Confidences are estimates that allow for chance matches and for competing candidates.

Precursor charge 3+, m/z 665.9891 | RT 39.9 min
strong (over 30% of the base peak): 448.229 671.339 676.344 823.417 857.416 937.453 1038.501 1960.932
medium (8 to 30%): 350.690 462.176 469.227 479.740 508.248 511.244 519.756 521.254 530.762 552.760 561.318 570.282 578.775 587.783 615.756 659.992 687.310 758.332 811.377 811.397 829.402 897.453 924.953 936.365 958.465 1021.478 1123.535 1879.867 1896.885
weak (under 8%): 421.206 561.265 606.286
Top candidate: VAGKDEAWTTNFDIWSR (0.99)
Calculated mass: 1994.9486 Da
Precursor mass error: -1.6 ppm
Intensity explained: 67%
Bonds covered: 9 of 16
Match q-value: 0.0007
Protein: Acylamino-acid-releasing enzyme (CCNA_02065, A0A0H3C9P9)
Protein's organism: Caulobacter vibrioides
Observed mass: 1994.945 Da
Order not shown by the fragments: A2-A7, W15-R17
Assigned peaks:
mz,ion
676.344,y5
937.453,y7
857.416,b8
823.417,y6
671.339,b7
1038.501,y8
448.229,y3
511.244,y8-NH3 2+
561.318,y4
570.282,y9 2+
1879.867,y16-NH3
1896.885,y16
521.254,b10-H2O 2+
519.756,y8 2+
469.227,y7 2+
479.740,b9 2+
958.465,b9
1021.478,y8-NH3
659.992,prec-H2O 3+
578.775,b11-NH3 2+
561.265,y9-H2O 2+

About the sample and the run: The sample originates from Caulobacter vibrioides NA1000. The proteins were cleaved with trypsin. Acquisition instrument: timsTOF Pro.